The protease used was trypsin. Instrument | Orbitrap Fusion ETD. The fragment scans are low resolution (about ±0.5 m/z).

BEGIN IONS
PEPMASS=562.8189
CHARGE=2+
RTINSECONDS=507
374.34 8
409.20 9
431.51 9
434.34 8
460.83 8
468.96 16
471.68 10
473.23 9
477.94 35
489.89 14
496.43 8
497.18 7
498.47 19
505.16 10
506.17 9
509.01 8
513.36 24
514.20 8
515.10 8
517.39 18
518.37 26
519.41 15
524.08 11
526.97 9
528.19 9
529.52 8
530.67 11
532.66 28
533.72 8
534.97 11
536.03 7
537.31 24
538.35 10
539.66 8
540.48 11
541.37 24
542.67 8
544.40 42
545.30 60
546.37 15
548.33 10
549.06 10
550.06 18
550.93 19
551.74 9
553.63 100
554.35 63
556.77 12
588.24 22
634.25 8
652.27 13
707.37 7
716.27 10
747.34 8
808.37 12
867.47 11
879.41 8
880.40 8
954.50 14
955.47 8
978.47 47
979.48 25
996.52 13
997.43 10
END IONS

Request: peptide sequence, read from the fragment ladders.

Given a precursor m/z of 562.8189 and a charge of 2+, the neutral mass equals 1123.623 Da.

Stepping through the y ions from the C-terminus, beginning from water plus a proton (19.018):
y? 409.20: +390.18 = unidentified residues
y? 537.31: +128.11 = K/Q
y? 652.27: +114.96 = D
y? 867.47: +215.20 = possibly K/Q + S, or N + T (order not shown)
y? 954.50: +87.03 = S
Step from the last y ion to MH+: 170.13 = possibly A + V, or G + L/I (order not shown)

The b series goes from the N-terminus, and its starting value is a proton (1.007):
b? 473.23: +472.22 = unidentified residues
b? 588.24: +115.01 = D
b? 716.27: +128.03 = K/Q
b? 879.41: +163.14 = Y
b? 978.47: +99.06 = V
Spacing between the final b ion and MH+ minus water: 128.15 = K/Q

Sequence with mass gaps: {170.13}S{215.20}D(K/Q)YV(K/Q).

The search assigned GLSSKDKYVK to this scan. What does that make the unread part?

170.13 Da is GL, whose residues add up to 170.106.
215.20 Da is SK, whose residues add up to 215.127.
The whole peptide comes to 1123.624 Da, against 1123.623 measured.

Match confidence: very high
Peak labels: 409.20: y3 +YVK; 537.31: y4 +K; 652.27: y5 +D; 867.47: y7 +SK; 434.34: y7^2+; 954.50: y8 +S; 477.94: y8^2+; 473.23: b5; 588.24: b6 +D; 716.27: b7 +K; 879.41: b8 +Y; 978.47: b9 +V; 634.25: y5-H2O; 553.63: parent-H2O^2+; 538.35: y4 isotope; 955.47: y8 isotope; 979.48: b9 isotope